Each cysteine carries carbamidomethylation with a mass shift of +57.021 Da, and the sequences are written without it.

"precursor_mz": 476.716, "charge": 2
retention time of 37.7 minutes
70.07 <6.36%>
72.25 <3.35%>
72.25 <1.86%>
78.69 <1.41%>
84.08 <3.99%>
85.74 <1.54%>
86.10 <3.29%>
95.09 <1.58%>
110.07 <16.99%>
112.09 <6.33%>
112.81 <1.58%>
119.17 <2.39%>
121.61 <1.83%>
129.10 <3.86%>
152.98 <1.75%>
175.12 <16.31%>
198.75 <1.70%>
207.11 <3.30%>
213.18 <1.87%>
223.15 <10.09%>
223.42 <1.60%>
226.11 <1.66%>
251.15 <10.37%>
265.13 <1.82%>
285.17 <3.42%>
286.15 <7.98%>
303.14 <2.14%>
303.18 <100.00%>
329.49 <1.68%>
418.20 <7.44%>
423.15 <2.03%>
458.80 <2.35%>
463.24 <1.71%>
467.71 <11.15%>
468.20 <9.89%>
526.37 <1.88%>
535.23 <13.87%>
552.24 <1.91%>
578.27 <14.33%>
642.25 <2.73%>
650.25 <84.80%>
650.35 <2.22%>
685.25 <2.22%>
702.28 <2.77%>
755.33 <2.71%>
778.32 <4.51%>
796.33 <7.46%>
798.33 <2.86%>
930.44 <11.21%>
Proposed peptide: unassigned
Observed mass: 951.417 Da

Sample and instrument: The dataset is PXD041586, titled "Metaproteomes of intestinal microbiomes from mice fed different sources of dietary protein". Sample conditions: strain: C57BL/6J; material: feces; treatment: 20% casein protein diet. Protease for the digest: trypsin. Spectra were recorded on Q Exactive HF using HCD fragmentation.